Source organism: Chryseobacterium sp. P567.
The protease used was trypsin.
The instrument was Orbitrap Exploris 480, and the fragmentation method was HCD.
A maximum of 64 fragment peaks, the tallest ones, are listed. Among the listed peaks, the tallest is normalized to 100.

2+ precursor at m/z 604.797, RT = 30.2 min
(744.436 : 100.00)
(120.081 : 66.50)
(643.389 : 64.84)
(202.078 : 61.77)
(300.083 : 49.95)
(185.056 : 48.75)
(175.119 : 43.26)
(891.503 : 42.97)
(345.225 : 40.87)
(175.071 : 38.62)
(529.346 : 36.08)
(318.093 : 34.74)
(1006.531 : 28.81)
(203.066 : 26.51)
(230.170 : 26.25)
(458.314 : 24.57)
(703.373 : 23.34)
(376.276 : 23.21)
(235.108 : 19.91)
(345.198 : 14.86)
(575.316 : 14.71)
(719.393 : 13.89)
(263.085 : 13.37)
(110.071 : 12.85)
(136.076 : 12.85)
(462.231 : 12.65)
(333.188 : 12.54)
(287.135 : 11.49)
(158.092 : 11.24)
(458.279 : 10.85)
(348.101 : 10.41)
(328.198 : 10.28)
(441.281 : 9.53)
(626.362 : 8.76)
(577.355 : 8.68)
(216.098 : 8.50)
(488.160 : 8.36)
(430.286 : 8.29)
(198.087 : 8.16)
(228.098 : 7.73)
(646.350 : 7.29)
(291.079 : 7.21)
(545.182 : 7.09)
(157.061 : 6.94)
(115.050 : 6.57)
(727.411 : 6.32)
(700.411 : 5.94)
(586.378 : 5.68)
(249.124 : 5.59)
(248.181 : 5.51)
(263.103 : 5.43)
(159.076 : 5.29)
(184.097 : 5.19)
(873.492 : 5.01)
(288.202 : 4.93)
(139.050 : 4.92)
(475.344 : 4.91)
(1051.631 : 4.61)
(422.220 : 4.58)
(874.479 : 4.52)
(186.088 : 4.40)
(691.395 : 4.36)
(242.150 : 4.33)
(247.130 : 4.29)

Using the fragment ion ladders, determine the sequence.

The precursor appears at m/z 604.797 with charge 2+; its neutral mass is 1207.579 Da.

y series (read from the C-terminus; start 19.018, water plus a proton):
y1 175.119: +156.101 = R
y2 288.202: +113.083 = L/I
y3 345.225: +57.023 = G
y5 529.346: +184.121 = a gap (could be A + L/I, in either order)
y6 643.389: +114.043 = N
y7 744.436: +101.047 = T
y8 891.503: +147.067 = F
y9 1006.531: +115.028 = D
Subtract the last y ion from the whole peptide (MH+): 202.06 = a gap (could be D + S, in either order)

The b-ion series, read from the N-terminus, with a start of 1.007 (one proton):
b2 203.066: +202.059 = a gap (could be A + M, or D + S, in either order)
b3 318.093: +115.027 = D

That gives {202.059}DFTN{184.121}GLR; these steps do not settle the rest. L is written for L/I.

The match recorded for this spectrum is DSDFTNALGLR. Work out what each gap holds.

202.059 Da is DS, whose residues add up to 202.059.
184.121 Da is AL, whose residues add up to 184.121.
Total: 1207.583 Da calculated, 1207.579 Da from the precursor.

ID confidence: 0.99
Ion assignments: 175.119 = y1, 288.202 = y2, 345.225 = y3, 529.346 = y5, 643.389 = y6, 744.436 = y7, 891.503 = y8, 1006.531 = y9, 203.066 = b2, 318.093 = b3, 158.092 = y1-NH3, 328.198 = y3-NH3, 441.281 = y4-NH3, 626.362 = y6-NH3, 727.411 = y7-NH3, 873.492 = y8-H2O, 874.479 = y8-NH3, 185.056 = b2-H2O, 300.083 = b3-H2O, 175.071 = a2, 186.088 = int. NA, 198.087 = int. TN-H2O, 216.098 = int. TN, 235.108 = int. DF-CO, 242.150 = int. ALG, 249.124 = int. FT, 263.103 = int. DF, 287.135 = int. TNA, 120.081 = immonium F